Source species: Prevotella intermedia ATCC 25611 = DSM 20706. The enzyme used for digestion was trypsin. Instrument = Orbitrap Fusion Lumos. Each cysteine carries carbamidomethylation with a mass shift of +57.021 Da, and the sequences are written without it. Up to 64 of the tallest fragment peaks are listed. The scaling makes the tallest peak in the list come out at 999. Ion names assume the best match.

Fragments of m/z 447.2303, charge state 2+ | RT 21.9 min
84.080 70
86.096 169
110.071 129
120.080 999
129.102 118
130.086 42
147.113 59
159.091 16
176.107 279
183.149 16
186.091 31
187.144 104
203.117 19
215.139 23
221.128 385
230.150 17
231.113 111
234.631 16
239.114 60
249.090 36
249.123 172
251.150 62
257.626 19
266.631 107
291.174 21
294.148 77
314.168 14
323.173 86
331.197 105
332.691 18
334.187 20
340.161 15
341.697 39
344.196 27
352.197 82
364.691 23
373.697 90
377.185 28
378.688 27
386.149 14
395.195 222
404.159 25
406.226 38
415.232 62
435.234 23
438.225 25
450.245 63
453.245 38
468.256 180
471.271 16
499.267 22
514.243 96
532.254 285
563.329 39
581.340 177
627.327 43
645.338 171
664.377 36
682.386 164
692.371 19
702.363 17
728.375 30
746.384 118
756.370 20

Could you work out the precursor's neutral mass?
892.446 Da, where the mass equals 2 times (m/z − 1.00728).

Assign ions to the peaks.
{"y1 +K": 147.113, "y2 +M(ox)": 294.148, "y3 +T": 395.195, "y4 +H": 532.254, "y4²⁺": 266.631, "y5 +I": 645.338, "y5²⁺": 323.173, "y6 +T": 746.384, "y6²⁺": 373.697, "b2 +FT": 249.123, "b4 +IH": 499.267, "y1-H2O": 129.102, "y1-NH3": 130.086, "y2-CH4SO": 230.150, "y3-CH4SO": 331.197, "y3-H2O": 377.185, "y4-CH4SO": 468.256, "y4-H2O": 514.243, "y4-CH4SO²⁺": 234.631, "y4-H2O²⁺": 257.626, "y5-CH4SO": 581.340, "y5-H2O": 627.327, "y5-CH4SO²⁺": 291.174, "y5-H2O²⁺": 314.168, "y6-CH4SO": 682.386, "y6-H2O": 728.375, "y6-CH4SO²⁺": 341.697, "y6-H2O²⁺": 364.691, "b2-H2O": 231.113, "b3-H2O": 344.196, "a2": 221.128, "a4": 471.271, "precursor-CH4SO²⁺": 415.232, "precursor-H2O²⁺": 438.225, "int. TI-CO": 187.144, "int. TI": 215.139, "int. HT": 239.114, "int. TM(ox)": 249.090, "int. IH": 251.150, "int. TIH-H2O": 334.187, "int. TIH": 352.197, "int. HTM(ox)": 386.149, "int. TIHT": 453.245, "K-NH3 immonium": 84.080, "L/I immonium": 86.096, "H immonium": 110.071, "F immonium": 120.080}

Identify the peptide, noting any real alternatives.
FTIHTM(ox)K [0.99]

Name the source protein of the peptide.
Cell division protein FtsX (CTM50_06020, A0A2A6EPX8), residues 194 to 200; the same sequence is also encoded elsewhere (other genes: 4).

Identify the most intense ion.
The ion observed at m/z 120.080 is F immonium. It represents the immonium ion of phenylalanine.

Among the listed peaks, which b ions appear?
b2 and b4.

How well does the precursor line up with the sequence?
The m/z should be 447.2311 in theory, so the error is -1.8 ppm.